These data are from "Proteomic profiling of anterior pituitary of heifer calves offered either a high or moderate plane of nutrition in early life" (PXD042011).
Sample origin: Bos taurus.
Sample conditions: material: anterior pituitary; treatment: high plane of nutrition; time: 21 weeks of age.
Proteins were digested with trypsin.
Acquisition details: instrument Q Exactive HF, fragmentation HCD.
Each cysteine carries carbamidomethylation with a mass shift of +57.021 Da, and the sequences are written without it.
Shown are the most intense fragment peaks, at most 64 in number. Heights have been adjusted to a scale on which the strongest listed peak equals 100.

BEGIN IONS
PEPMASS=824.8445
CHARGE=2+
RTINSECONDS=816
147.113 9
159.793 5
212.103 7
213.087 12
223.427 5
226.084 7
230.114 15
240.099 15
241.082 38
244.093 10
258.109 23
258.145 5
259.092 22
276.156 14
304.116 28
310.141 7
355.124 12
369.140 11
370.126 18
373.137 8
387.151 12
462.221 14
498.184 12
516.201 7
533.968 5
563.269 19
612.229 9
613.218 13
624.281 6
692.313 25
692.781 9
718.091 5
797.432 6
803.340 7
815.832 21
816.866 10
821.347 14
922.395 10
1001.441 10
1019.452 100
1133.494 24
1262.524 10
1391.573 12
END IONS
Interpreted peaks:
147.113	y1 +K
276.156	y2 +E
462.221	y4 +GE
563.269	y5 +T
692.313	y6 +E
821.347	y7 +E
922.395	y8 +T
1019.452	y9 +P
1133.494	y10 +N
1262.524	y11 +E
1391.573	y12 +E
258.109	b2 +QE
387.151	b3 +E
516.201	b4 +E
258.145	y2-H2O
803.340	y7-H2O
1001.441	y9-H2O
240.099	b2-H2O
241.082	b2-NH3
369.140	b3-H2O
370.126	b3-NH3
498.184	b4-H2O
612.229	b5-H2O
613.218	b5-NH3
230.114	a2
815.832	parent-H2O++
212.103	int NP
226.084	int EN-H2O
244.093	int EN
259.092	int EE
355.124	int EEN-H2O
373.137	int EEN
Best match: QEEENPTEETGEEK
Probability correct: 99%
Molecular formula: C65H101N17O33; Calculated monoisotopic mass: 1647.6748 Da; Precursor error: -0.2 ppm; Cleavages seen: 11 of 13; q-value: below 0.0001; Protein's organism: Bos taurus; Observed mass: 1647.674 Da